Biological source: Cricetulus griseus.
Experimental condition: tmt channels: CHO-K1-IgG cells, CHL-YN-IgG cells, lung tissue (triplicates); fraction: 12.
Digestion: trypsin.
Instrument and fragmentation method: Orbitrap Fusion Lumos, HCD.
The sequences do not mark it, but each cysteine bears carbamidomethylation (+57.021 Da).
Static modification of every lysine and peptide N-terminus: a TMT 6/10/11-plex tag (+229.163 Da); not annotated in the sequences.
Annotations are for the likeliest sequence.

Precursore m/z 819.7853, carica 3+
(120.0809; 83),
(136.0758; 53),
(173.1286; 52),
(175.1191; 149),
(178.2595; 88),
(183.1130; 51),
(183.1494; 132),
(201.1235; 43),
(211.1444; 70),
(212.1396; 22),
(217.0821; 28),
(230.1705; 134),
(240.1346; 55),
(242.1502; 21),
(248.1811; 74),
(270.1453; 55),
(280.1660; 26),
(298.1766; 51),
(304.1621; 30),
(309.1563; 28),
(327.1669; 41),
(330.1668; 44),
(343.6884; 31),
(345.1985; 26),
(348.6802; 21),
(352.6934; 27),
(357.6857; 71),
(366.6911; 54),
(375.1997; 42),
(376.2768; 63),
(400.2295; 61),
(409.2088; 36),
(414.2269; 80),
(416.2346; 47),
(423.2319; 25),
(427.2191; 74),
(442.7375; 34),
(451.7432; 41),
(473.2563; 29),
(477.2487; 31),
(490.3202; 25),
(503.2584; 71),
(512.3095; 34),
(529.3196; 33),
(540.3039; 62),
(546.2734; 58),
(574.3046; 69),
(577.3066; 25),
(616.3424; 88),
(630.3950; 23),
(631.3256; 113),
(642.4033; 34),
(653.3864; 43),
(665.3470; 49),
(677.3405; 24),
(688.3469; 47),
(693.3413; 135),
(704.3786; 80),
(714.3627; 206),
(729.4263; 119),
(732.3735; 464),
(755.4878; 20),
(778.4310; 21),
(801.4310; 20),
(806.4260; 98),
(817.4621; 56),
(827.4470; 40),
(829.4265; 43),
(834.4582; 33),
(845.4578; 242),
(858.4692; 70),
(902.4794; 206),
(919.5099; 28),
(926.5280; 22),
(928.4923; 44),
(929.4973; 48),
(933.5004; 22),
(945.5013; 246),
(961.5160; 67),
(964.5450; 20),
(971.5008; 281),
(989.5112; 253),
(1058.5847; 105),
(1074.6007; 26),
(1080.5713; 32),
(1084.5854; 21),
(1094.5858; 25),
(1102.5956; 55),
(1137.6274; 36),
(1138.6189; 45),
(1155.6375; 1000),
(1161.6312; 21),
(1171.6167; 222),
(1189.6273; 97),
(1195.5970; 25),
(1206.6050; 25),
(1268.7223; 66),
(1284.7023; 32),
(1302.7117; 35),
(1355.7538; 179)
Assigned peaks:
175.12	y1
304.16	y2
375.20	y3
503.26	y4
616.34	y5
729.43	y6
858.47	y7
945.50	y8
1058.58	y9
1155.64	y10
1268.72	y11
1355.75	y12
416.23	b2
473.26	b3
574.30	b4
631.33	b5
732.37	b6
845.46	b7
902.48	b8
989.51	b9
1102.60	b10
1189.63	b11
1302.71	b12
1137.63	y10-H2O
1138.62	y10-NH3
714.36	b6-H2O
827.45	b7-H2O
971.50	b9-H2O
1084.59	b10-H2O
1171.62	b11-H2O
1284.70	b12-H2O
704.38	a6
817.46	a7
961.52	a9
1074.60	a10
1161.63	a11
173.13	int. SI-CO
183.11	int. SI-H2O
183.15	int. LP-CO
201.12	int. SI
211.14	int. LP
217.08	int. SE
242.15	int. LQ
280.17	int. SLP-H2O
298.18	int. SLP
330.17	int. LSE
427.22	int. PLSE
540.30	int. PLSEL
653.39	int. PLSELL
230.17	whole tag
Proposed sequence: GEGTGTLGSISLPLSELLQAER - secure, 99%
Modified residues: only the fixed ones
Molecular formula: C103[13C]4H182N27[15N]O37
Theoretical neutral mass: 2456.3325 Da
Mass error: +0.6 ppm
Cleavages seen: 20 of 21
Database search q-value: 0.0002
Observed mass: 2456.334 Da